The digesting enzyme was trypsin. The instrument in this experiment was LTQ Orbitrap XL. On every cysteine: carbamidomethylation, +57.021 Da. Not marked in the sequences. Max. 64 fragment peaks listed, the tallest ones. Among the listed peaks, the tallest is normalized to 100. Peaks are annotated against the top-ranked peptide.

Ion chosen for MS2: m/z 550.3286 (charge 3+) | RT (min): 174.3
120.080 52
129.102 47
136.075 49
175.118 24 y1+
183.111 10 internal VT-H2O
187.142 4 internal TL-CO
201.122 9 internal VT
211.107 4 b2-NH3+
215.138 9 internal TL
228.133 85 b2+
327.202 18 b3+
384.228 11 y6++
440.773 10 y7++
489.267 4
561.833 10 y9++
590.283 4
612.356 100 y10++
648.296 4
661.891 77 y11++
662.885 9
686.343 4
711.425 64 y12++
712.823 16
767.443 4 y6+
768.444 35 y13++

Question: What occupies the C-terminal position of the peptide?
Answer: Arginine, written R.

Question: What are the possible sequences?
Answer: LNVVTLELPPLRER [0.99]

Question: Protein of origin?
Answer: C4-dicarboxylate transport transcriptional regulatory protein (dctD-II, Q88NY7), residues 308 to 321.

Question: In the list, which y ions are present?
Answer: y1, y6, y7, y9, y10, y11, y12 and y13.